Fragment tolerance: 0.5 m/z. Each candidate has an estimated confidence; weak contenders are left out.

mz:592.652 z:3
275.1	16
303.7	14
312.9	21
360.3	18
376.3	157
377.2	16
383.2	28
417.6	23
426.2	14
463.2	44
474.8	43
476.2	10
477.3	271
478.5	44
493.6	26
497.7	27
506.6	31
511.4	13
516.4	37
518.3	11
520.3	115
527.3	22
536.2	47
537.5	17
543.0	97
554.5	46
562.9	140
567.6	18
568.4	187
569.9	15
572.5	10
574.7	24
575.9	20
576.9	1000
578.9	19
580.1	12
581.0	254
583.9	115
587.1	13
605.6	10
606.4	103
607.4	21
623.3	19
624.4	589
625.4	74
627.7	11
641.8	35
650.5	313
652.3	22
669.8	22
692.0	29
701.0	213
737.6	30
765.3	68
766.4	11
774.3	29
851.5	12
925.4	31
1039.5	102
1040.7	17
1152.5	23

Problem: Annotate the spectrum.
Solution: b8++ 576.9 | y3 624.4 | b9++ 650.5 | y2 477.3 | b10++ 701.0 | y1 376.3 | y7++ 562.9 | b7++ 520.3 | y3-H2O 606.4 | b7 1039.5 | y3 13C 625.4 | b5 765.3 | b6++ 463.2 | y2 13C 478.5 | b6 925.4 | y4 737.6 | b10-H2O++ 692.0 | b5++ 383.2 | b8 1152.5 | b4 652.3 | y3++ 312.9 | b7 13C 1040.7 | y1 13C 377.2 | y5 851.5 | b5 13C 766.4

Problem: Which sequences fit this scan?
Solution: (+229.16)-GYSDIC(+57.02)NIFTK(+229.16) (confidence 99%)